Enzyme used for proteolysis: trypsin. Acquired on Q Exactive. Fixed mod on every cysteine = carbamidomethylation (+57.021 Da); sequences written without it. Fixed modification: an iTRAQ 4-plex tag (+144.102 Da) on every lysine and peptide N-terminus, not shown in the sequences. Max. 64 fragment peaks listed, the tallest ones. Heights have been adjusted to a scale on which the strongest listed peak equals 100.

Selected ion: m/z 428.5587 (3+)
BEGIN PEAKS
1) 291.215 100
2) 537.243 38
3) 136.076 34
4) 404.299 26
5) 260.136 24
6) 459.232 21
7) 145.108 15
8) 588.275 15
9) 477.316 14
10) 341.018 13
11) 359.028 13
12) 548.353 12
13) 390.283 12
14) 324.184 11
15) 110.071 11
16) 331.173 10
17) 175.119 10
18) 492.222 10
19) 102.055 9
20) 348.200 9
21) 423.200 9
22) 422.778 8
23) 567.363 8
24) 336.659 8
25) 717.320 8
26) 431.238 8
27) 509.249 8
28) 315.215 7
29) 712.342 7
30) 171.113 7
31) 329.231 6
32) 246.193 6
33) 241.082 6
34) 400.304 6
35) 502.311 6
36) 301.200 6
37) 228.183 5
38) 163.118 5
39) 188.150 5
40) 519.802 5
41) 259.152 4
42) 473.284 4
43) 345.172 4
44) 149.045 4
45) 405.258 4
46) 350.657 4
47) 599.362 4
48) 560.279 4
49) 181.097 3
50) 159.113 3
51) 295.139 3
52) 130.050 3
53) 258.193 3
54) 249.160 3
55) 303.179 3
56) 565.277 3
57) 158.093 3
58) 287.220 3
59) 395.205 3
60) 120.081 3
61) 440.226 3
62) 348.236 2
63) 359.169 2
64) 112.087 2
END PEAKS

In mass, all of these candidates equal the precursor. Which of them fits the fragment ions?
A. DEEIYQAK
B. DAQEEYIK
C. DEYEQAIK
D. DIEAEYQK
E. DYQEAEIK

Option B.

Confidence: 0.90
Matched peaks:
| m/z | ion |
|---|---|
| 102.055 | imm(E) |
| 136.076 | imm(Y) |
| 145.108 | whole tag |
| 260.136 | b1 |
| 291.215 | y1 |
| 303.179 | a2 |
| 331.173 | b2 |
| 404.299 | y2 |
| 431.238 | a3 |
| 459.232 | b3 |
| 560.279 | a4 |
| 567.363 | y3 |
| 588.275 | b4 |
| 717.320 | b5 |